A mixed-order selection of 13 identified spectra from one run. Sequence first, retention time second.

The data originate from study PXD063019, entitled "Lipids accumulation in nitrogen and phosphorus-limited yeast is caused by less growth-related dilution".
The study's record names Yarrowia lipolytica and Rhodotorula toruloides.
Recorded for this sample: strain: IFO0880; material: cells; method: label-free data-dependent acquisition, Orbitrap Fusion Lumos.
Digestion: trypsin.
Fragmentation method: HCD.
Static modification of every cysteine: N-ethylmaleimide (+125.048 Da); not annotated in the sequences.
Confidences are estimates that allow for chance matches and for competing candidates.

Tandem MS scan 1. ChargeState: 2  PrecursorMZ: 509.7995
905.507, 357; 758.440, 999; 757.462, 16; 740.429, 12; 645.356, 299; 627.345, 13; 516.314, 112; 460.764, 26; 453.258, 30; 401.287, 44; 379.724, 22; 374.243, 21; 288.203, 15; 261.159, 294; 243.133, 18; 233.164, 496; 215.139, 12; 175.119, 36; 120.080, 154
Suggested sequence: IFLEN[Deamidated]IIR
Estimated probability: 0.99
Fragment matches: 120.080 F immonium, 175.119 y1, 215.139 int(LE-CO), 233.164 a2, 243.133 int(LE), 261.159 b2, 288.203 y2, 374.243 b3, 379.724 y6(2+), 401.287 y3, 453.258 y7(2+), 516.314 y4, 627.345 y5-H2O, 645.356 y5, 740.429 y6-H2O, 758.440 y6, 905.507 y7
RT (min): 79.8

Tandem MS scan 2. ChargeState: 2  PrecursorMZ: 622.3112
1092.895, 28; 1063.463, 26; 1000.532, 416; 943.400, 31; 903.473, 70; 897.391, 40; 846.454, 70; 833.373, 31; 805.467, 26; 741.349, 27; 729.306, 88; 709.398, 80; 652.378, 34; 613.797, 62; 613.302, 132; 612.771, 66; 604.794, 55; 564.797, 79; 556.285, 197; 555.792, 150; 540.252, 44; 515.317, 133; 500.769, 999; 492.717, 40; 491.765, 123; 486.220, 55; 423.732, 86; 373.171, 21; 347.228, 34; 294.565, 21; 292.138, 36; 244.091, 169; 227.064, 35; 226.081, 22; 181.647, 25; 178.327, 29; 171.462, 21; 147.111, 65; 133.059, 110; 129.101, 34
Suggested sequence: DQPGHGHPASLK
Estimated probability: 0.99
Fragment matches: 129.101 y1-H2O, 147.111 y1, 226.081 b2-H2O, 227.064 b2-NH3, 244.091 b2, 292.138 int(PGH), 347.228 y3, 423.732 y8(2+), 486.220 int(PGHGH), 491.765 y10-H2O(2+), 492.717 b10(2+), 500.769 y10(2+), 515.317 y5, 540.252 b11-H2O(2+), 555.792 y11-H2O(2+), 556.285 y11-NH3(2+), 564.797 y11(2+), 613.302 parent-H2O(2+), 613.797 parent-NH3(2+), 652.378 y6, 709.398 y7, 729.306 b7, 846.454 y8, 897.391 b9, 903.473 y9, 1000.532 y10
RT (min): 24.8

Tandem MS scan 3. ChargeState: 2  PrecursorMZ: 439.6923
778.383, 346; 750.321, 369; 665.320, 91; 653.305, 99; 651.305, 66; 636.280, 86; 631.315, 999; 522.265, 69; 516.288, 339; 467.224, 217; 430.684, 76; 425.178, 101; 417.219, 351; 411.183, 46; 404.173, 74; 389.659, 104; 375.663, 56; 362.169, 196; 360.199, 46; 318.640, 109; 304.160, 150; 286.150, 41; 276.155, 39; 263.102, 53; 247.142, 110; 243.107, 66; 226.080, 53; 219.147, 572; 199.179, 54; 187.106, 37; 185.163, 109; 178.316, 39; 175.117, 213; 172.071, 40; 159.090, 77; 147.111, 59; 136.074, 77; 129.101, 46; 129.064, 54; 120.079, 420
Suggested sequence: GAD[Dehydrated]WYER
Estimated probability: 0.90
Fragment matches: 129.064 b2, 136.074 Y immonium, 159.090 W immonium, 175.117 y1, 226.080 b3, 286.150 y2-H2O, 304.160 y2, 318.640 y4-NH3(2+), 375.663 y5(2+), 411.183 y6(2+), 430.684 parent-H2O(2+), 467.224 y3, 636.280 y4-NH3, 653.305 y4, 750.321 y5
RT (min): 32.6

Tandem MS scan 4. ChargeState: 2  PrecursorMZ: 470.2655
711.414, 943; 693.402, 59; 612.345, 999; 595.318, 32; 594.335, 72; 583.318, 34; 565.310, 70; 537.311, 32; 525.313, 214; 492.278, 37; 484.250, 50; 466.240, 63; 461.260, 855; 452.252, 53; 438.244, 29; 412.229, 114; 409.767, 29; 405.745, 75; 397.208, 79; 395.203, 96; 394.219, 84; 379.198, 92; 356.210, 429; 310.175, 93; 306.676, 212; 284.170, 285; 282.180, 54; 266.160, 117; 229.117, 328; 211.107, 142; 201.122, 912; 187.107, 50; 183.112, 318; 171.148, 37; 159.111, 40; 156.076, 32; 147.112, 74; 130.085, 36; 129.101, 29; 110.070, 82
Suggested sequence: EVVSLQHK
Estimated probability: 0.99
Fragment matches: 110.070 H immonium, 129.101 y1-H2O, 130.085 y1-NH3, 147.112 y1, 159.111 int(VS-CO), 187.107 int(VS), 201.122 a2, 211.107 b2-H2O, 229.117 b2, 266.160 y2-H2O, 284.170 y2, 306.676 y5(2+), 310.175 b3-H2O, 356.210 y6(2+), 394.219 y3-H2O, 395.203 y3-NH3, 397.208 b7(2+), 405.745 y7(2+), 412.229 y3, 461.260 parent-H2O(2+), 466.240 int(SLQH), 525.313 y4, 594.335 y5-H2O, 595.318 y5-NH3, 612.345 y5, 693.402 y6-H2O, 711.414 y6
RT (min): 28.5

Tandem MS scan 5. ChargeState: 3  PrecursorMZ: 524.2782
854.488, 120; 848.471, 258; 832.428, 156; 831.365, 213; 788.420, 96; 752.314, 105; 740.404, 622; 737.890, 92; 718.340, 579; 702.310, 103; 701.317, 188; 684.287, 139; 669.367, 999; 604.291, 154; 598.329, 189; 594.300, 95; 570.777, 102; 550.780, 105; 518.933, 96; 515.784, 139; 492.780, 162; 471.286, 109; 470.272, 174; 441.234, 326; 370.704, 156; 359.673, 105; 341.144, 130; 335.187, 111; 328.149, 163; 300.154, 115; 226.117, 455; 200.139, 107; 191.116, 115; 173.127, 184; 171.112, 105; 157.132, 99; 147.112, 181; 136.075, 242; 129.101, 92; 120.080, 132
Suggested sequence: PTEIYNLAAQSHVK
Estimated probability: 0.99
Fragment matches: 129.101 y1-H2O, 136.075 Y immonium, 147.112 y1, 171.112 a2, 300.154 a3, 328.149 b3, 335.187 y6(2+), 370.704 y7(2+), 441.234 b4, 470.272 y4, 598.329 y5, 604.291 b5, 669.367 y6, 701.317 b6-NH3, 718.340 b6, 740.404 y7
RT (min): 45.5

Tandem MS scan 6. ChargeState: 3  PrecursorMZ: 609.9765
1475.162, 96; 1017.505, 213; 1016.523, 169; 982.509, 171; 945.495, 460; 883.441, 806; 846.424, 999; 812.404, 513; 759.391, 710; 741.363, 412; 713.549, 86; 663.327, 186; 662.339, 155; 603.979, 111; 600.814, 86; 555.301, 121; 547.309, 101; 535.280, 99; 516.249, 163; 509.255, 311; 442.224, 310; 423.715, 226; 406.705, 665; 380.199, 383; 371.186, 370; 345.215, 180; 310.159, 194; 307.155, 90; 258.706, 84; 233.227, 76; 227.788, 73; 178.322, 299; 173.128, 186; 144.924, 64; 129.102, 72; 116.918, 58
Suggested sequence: RQSSGPAGAAVSPDTTPTK
Estimated probability: 0.99
Fragment matches: 129.102 y1-H2O, 307.155 b6(2+), 345.215 y3, 371.186 b8(2+), 380.199 y7(2+), 406.705 b9(2+), 423.715 y8(2+), 442.224 b10(2+), 516.249 b5, 535.280 b12(2+), 547.309 y5, 603.979 parent-H2O(3+), 662.339 y6, 741.363 b8, 759.391 y7, 812.404 b9, 846.424 y8, 883.441 b10, 945.495 y9, 982.509 b11, 1016.523 y10
RT (min): 24.9

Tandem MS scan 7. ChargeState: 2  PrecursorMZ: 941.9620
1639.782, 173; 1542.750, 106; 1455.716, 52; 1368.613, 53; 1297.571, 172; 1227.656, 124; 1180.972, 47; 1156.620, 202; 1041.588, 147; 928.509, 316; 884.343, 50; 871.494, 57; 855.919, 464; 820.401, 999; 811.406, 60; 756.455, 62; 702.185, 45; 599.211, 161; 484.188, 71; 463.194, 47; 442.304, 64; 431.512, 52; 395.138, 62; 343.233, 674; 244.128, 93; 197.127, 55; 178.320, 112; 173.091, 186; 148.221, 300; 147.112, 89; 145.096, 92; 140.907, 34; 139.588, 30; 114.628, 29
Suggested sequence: TAAPSCADLGDGSVAVPVK
Estimated probability: 0.99
Fragment matches: 145.096 a2, 147.112 y1, 173.091 b2, 197.127 int(VP), 244.128 b3, 343.233 y3, 442.304 y4, 484.188 int(APSC), 599.211 int(PSCAD), 756.455 y8, 811.406 y16-H2O(2+), 820.401 y16(2+), 855.919 y17(2+), 871.494 y9, 928.509 y10, 1041.588 y11, 1156.620 y12, 1227.656 y13, 1455.716 y14, 1542.750 y15, 1639.782 y16
RT (min): 64.4

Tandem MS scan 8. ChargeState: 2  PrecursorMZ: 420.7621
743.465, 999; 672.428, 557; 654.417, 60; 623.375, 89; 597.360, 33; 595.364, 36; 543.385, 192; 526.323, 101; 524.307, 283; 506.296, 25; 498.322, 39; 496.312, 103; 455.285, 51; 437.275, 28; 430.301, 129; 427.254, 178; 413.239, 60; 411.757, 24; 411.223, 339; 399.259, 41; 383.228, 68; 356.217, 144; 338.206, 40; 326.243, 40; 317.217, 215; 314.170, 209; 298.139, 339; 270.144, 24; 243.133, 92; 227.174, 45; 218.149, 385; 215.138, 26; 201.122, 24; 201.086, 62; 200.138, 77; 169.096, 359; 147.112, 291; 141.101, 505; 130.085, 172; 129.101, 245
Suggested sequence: PAELLVAK
Estimated probability: 0.99
Fragment matches: 129.101 y1-H2O, 130.085 y1-NH3, 141.101 a2, 147.112 y1, 169.096 b2, 200.138 y2-H2O, 201.086 int(AE), 201.122 y2-NH3, 215.138 int(EL-CO), 218.149 y2, 227.174 int(LL), 243.133 int(EL), 270.144 a3, 298.139 b3, 314.170 int(AEL), 317.217 y3, 326.243 int(LLV), 338.206 int(ELL-H2O), 356.217 int(ELL), 383.228 a4, 411.223 b4, 411.757 parent-H2O(2+), 427.254 int(AELL), 430.301 y4, 455.285 int(ELLV), 496.312 a5, 506.296 b5-H2O, 524.307 b5, 543.385 y5, 623.375 b6, 654.417 y6-H2O, 672.428 y6, 743.465 y7
RT (min): 50.7

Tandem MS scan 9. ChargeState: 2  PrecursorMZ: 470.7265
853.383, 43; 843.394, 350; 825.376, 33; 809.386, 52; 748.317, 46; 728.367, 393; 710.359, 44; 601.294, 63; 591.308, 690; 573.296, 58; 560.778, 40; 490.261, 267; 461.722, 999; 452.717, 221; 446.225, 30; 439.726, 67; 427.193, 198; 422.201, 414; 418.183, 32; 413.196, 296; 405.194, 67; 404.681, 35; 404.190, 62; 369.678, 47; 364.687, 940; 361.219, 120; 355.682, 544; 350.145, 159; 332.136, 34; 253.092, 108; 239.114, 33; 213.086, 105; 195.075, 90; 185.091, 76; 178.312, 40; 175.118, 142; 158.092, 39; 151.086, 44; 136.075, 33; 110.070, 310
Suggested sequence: PDHTESVR
Estimated probability: 0.99
Fragment matches: 110.070 H immonium, 158.092 y1-NH3, 175.118 y1, 185.091 a2, 195.075 b2-H2O, 213.086 b2, 239.114 int(HT), 253.092 int(DH), 332.136 b3-H2O, 350.145 b3, 355.682 y6-H2O(2+), 361.219 y3, 364.687 y6(2+), 413.196 y7-H2O(2+), 422.201 y7(2+), 461.722 parent-H2O(2+), 490.261 y4, 573.296 y5-H2O, 591.308 y5, 710.359 y6-H2O, 728.367 y6, 748.317 b7-H2O, 825.376 y7-H2O, 843.394 y7
RT (min): 20.9

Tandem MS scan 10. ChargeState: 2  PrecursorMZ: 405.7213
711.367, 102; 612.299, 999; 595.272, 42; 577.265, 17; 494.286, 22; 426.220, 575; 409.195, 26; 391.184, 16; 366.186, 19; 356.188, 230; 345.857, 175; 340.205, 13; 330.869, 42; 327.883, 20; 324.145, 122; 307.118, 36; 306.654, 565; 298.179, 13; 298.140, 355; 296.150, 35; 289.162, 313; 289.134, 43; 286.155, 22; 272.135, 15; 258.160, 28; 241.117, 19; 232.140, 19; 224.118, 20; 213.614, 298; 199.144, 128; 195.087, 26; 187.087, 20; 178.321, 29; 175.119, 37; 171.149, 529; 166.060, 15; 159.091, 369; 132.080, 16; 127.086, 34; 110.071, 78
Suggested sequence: VVWHGGR
Estimated probability: 0.99
Fragment matches: 110.071 H immonium, 159.091 W immonium, 171.149 a2, 175.119 y1, 195.087 int(HG), 199.144 b2, 213.614 y4(2+), 232.140 y2, 258.160 int(VW-CO), 272.135 y3-NH3, 286.155 int(VW), 289.162 y3, 296.150 int(WH-CO), 298.140 y5-NH3(2+), 306.654 y5(2+), 324.145 int(WH), 356.188 y6(2+), 409.195 y4-NH3, 426.220 y4, 595.272 y5-NH3, 612.299 y5, 711.367 y6
RT (min): 33.4

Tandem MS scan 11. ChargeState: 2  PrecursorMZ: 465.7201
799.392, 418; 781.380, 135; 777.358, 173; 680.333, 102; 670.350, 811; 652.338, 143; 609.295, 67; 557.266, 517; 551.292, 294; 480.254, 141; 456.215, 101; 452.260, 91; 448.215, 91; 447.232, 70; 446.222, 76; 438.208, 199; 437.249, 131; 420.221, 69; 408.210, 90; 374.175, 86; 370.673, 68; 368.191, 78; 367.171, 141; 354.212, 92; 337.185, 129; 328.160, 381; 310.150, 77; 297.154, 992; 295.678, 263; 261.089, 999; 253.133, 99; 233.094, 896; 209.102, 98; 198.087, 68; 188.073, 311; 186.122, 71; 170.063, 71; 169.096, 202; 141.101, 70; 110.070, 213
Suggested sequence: MEITQHAT
Estimated probability: 0.99
Fragment matches: 110.070 H immonium, 209.102 int(HA), 233.094 a2, 261.089 b2, 310.150 y3-H2O, 328.160 y3, 367.171 int(TQH), 370.673 b6(2+), 374.175 b3, 438.208 y4-H2O, 456.215 y4, 480.254 int(ITQH), 557.266 y5, 652.338 y6-H2O, 670.350 y6, 781.380 y7-H2O, 799.392 y7
RT (min): 24.6

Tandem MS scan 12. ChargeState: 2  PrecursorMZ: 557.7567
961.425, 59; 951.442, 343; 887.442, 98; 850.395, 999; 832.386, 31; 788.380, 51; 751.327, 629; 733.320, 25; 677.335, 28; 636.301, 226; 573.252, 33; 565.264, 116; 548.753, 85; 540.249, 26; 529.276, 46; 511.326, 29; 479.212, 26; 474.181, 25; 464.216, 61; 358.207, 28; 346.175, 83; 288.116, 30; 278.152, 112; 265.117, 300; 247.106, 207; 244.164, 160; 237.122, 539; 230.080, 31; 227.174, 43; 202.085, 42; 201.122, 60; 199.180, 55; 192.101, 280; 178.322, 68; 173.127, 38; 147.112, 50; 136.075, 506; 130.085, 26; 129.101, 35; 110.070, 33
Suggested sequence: YTVDATGEMK
Estimated probability: 0.99
Fragment matches: 129.101 y1-H2O, 130.085 y1-NH3, 136.075 Y immonium, 147.112 y1, 173.127 int(TV-CO), 201.122 int(TV), 237.122 a2, 247.106 b2-H2O, 265.117 b2, 278.152 y2, 288.116 int(DAT), 346.175 b3-H2O, 464.216 y4, 479.212 b4, 548.753 parent-H2O(2+), 565.264 y5, 636.301 y6, 733.320 y7-H2O, 751.327 y7, 832.386 y8-H2O, 850.395 y8, 951.442 y9
RT (min): 33.1

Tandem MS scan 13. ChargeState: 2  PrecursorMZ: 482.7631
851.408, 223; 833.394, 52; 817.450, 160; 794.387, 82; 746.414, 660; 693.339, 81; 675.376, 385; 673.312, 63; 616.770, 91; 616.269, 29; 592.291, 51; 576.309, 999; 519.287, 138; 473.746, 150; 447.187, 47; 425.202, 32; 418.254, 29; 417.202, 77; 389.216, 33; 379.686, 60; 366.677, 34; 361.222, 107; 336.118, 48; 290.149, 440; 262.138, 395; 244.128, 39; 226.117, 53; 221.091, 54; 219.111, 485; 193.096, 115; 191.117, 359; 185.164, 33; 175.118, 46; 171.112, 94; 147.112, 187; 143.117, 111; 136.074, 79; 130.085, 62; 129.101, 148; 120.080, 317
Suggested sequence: FAAVGGTSVR
Estimated probability: 0.99
Fragment matches: 120.080 F immonium, 143.117 int(AV-CO), 171.112 int(AV), 175.118 y1, 191.117 a2, 219.111 b2, 290.149 b3, 361.222 y3, 389.216 b4, 519.287 y5, 576.309 y6, 675.376 y7, 746.414 y8, 817.450 y9
RT (min): 33.0